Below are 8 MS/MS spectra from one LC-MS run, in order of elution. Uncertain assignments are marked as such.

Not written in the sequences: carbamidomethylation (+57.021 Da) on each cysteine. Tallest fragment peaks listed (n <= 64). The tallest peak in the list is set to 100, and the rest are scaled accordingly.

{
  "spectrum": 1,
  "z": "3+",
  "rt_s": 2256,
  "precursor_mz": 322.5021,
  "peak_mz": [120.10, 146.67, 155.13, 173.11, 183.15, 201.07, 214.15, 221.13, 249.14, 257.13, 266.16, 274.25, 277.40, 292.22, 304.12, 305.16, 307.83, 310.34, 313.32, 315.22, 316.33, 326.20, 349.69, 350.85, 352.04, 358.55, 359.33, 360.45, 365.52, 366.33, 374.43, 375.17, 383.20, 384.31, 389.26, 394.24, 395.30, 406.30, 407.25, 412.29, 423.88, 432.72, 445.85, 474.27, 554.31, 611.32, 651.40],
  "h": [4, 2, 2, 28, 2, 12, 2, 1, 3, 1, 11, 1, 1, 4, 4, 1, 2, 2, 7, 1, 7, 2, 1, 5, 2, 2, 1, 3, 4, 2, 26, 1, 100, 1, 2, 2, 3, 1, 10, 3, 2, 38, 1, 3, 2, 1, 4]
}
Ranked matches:
* TVNPFDHK[Label:13C(6)15N(2)], probability 0.99
Calculated monoisotopic mass: 964.4858 Da; Protein: Glutamyl-tRNA(Gln) amidotransferase subunit A (gatA, A6QIC8)
Annotated peaks: y1 155.13; y2 292.22; y2^2+ 146.67; y3 407.25; y4 554.31; y5 651.40; y5^2+ 326.20; y6^2+ 383.20; y7^2+ 432.72; b2 201.07; b4 412.29; y6-H2O^2+ 374.43; b2-H2O 183.15; b4-H2O 394.24; a2 173.11; immonium F 120.10

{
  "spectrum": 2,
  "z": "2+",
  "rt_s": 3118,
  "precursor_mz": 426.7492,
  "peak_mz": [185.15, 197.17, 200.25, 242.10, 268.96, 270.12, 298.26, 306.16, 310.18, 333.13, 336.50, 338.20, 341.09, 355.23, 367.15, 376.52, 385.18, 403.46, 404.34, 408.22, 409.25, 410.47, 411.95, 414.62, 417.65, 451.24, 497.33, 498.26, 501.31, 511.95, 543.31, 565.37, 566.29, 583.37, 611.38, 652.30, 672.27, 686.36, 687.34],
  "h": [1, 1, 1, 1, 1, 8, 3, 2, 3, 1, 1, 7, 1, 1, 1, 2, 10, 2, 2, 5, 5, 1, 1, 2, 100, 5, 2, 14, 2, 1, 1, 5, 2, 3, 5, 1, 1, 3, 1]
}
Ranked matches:
* QLILDDK[Label:13C(6)15N(2)], probability 0.98
Calculated monoisotopic mass: 851.4844 Da; Protein: UPF0355 protein SAV0387 (SAV0387, Q99WJ2)
Annotated peaks: y2 270.12; y3 385.18; y4 498.26; y5 611.38; b5 583.37; b3-NH3 338.20; b4-NH3 451.24; b5-H2O 565.37; prec-H2O^2+ 417.65

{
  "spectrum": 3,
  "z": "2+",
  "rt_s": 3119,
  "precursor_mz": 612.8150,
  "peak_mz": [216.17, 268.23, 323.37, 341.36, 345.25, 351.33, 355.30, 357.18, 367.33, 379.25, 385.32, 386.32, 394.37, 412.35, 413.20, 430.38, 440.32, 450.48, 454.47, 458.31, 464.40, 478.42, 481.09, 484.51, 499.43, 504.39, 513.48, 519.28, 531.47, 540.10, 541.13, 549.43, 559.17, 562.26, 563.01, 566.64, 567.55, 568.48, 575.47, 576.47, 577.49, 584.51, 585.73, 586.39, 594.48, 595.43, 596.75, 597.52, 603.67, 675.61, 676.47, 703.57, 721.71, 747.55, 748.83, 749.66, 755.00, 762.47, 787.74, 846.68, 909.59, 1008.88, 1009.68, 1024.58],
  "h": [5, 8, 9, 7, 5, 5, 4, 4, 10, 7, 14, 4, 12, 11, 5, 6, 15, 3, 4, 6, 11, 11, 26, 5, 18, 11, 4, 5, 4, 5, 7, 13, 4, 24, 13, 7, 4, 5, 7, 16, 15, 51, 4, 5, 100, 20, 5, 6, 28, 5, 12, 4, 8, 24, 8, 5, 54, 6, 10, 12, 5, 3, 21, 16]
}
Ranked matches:
* SQYVATAYVGR[Label:13C(6)15N(4)], probability 0.99
Calculated monoisotopic mass: 1223.6174 Da; Protein: Uncharacterized protein (NWMN_0947, A0A0H3K7Y9)
Annotated peaks: y3 341.36; y4 504.39; y5 575.47; y6 676.47; y7 747.55; y8 846.68; y9 1009.68; b2 216.17; b3 379.25; b4 478.42; b5 549.43; y3-H2O 323.37; b5-H2O 531.47; b7-H2O 703.57; a3 351.33

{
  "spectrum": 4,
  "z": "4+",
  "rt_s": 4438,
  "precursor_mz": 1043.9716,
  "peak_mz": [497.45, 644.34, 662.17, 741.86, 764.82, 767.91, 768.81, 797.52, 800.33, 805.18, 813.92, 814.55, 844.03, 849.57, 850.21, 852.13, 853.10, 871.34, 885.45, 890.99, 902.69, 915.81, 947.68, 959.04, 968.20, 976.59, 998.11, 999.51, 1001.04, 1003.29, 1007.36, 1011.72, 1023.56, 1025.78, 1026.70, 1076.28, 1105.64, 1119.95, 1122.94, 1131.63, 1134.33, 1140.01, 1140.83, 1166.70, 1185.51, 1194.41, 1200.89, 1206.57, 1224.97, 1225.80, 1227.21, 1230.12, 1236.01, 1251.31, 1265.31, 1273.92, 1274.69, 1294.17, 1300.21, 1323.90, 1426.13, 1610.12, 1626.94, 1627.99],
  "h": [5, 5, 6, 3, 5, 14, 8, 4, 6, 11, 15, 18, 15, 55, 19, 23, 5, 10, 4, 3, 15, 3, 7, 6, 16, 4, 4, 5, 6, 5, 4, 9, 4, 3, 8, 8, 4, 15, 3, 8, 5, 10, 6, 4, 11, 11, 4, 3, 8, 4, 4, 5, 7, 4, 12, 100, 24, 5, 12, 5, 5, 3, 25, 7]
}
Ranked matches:
* FKTTDYEKQEQEVPGLQSEMTPAPDCGETSYQGHQR selected as M+1, probability 0.80
* another sequence or form, probability 0.20
Annotated peaks: y4 497.45; y8 976.59; y9 1105.64; y13^2+ 767.91; y15^2+ 852.13; y16^2+ 902.69; y19^2+ 1076.28; y20^2+ 1140.01; y22^2+ 1224.97; y23^2+ 1273.92; y23^3+ 849.57; b7 885.45; b13 1626.94; b13^2+ 813.92; b15^2+ 890.99; b16^2+ 947.68; b17^2+ 1011.72; b19^2+ 1119.95; b20^2+ 1185.51; y17^2+ or y26^3+ 968.20; b13 iso1 1627.99

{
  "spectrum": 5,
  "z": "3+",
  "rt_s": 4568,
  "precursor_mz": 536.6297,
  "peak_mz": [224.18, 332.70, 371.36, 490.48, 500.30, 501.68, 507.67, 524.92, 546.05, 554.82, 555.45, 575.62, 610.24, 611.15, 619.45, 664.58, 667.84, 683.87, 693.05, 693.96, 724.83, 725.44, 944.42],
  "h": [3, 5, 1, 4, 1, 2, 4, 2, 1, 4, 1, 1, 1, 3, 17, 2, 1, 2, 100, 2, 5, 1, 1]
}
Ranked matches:
* SK[Label:13C(6)15N(2)]FEELSDSLIR[Label:13C(6)15N(4)]R[Label:13C(6)15N(4)], probability 0.90
Calculated monoisotopic mass: 1606.8673 Da; Protein: Chaperone protein DnaK (dnaK, A6QHC3)
Annotated peaks: y5^2+ 332.70; y8^2+ 490.48; y9^2+ 554.82; y10^2+ 619.45; y11^2+ 693.05; b2 224.18

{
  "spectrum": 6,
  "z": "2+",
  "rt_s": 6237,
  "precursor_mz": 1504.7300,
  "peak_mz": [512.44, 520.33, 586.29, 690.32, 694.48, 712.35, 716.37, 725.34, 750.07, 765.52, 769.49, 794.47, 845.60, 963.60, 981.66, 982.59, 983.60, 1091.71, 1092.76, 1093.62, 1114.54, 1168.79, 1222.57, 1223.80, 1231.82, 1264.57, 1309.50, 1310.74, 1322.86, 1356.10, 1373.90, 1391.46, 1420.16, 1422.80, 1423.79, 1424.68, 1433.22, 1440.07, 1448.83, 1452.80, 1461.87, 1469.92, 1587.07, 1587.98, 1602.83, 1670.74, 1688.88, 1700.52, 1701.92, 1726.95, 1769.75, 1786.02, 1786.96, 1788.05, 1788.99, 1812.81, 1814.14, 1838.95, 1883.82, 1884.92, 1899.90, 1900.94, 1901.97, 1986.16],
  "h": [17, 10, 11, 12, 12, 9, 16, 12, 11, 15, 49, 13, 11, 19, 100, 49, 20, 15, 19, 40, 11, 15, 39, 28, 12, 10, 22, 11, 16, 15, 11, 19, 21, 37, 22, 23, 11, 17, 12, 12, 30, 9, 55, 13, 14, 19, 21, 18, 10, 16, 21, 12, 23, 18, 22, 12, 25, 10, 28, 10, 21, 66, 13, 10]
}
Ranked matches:
* NNAGTGHAALCELNYTVLQPDGSIDIEK[Label:13C(6)15N(2)], probability 0.90
Calculated monoisotopic mass: 3007.4437 Da; Protein: Probable malate:quinone oxidoreductase 2 (mqo2, P65424)
Annotated peaks: y4 512.44; y6 712.35; y7 769.49; y9 981.66; y11 1222.57; y13 1422.80; y16 1812.81; b9 794.47; b13 1309.50; b17 1786.96; b18 1899.90; y6-H2O 694.48; y9-H2O 963.60; y10-H2O 1091.71; b16-NH3 1670.74; b17-NH3 1769.75; y9 iso1 982.59; b17 iso1 1788.05

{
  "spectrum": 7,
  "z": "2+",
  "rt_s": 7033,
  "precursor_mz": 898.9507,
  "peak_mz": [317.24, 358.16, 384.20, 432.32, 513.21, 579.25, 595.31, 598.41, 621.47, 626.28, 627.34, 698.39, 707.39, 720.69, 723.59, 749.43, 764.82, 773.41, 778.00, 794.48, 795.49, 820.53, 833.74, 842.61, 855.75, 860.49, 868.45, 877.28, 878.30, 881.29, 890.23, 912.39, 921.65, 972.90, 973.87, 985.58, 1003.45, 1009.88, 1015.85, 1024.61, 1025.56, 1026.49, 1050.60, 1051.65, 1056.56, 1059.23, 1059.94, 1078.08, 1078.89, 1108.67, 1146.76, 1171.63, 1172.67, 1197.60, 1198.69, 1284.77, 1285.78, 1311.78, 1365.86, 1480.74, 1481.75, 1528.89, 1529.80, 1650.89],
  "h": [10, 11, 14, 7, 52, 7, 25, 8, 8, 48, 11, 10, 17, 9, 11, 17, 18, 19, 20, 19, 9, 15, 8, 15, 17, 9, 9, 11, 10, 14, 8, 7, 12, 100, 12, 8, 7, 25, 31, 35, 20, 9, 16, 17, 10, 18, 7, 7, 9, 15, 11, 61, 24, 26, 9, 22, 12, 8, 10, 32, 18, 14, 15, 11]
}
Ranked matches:
* [Delta:H(2)C(2)]-IEDELFETAKYDGIK, probability 0.90
Calculated monoisotopic mass: 1795.8880 Da; Protein: Enolase (eno, A6QF85)
Annotated peaks: y3 317.24; y4 432.32; y5 595.31; y6 723.59; y7 794.48; y9 1024.61; y10 1171.63; y11 1284.77; y12^2+ 707.39; y13 1528.89; y13^2+ 764.82; b3 384.20; b4 513.21; b5 626.28; b6 773.41; b8 1003.45; b12 1480.74; b14 1650.89; b8-H2O 985.58; b9-H2O 1056.56; a5 598.41; prec-H2O^2+ 890.23; b5 iso1 627.34; y7 iso1 795.49; y9 iso1 1025.56; y10 iso1 1172.67; y11 iso1 1285.78; b12 iso1 1481.75; y13 iso1 1529.80

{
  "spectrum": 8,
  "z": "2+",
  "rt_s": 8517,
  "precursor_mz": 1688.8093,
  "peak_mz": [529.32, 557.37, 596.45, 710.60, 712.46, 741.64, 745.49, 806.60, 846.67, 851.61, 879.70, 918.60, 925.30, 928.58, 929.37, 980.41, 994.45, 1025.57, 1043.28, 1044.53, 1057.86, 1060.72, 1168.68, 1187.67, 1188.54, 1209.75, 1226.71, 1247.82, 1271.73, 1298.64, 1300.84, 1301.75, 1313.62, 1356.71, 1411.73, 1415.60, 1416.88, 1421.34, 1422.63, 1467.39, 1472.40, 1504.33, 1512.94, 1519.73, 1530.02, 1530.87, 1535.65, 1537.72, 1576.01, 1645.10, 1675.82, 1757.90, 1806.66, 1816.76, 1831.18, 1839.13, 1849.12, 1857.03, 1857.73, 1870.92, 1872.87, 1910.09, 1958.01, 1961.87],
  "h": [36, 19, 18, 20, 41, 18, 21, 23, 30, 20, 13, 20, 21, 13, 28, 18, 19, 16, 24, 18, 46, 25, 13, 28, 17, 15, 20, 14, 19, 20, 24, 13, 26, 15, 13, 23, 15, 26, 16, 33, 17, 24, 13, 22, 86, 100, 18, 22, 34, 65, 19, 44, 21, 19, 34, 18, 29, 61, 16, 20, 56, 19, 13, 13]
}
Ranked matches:
* GQQINEGDFAPDFTVLDNDLNQVTLADYAGK[Label:13C(6)15N(2)], probability 0.80
* another sequence or form, probability 0.20
Annotated peaks: y7 745.49; y8 846.67; y11 1187.67; y12 1300.84; y14 1530.02; y15 1645.10; y16 1757.90; y16^2+ 879.70; y17 1857.03; y17^2+ 929.37; y18 1958.01; b10 1060.72; b18 1961.87; y9-NH3 928.58; y14-NH3 1512.94; y17-H2O 1839.13; y11 iso1 1188.54; y12 iso1 1301.75; y14 iso1 1530.87

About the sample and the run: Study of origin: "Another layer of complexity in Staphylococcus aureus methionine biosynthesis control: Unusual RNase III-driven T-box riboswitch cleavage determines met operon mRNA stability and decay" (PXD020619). The biological material was derived from Staphylococcus aureus subsp. aureus str. Newman. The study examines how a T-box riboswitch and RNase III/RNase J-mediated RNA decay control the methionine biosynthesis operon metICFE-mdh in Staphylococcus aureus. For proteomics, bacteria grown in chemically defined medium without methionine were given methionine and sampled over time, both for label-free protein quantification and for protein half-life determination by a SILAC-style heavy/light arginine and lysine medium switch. The digestion used trypsin. Method used for fragmentation: CID. Expect fragment mass errors of up to 0.5 m/z.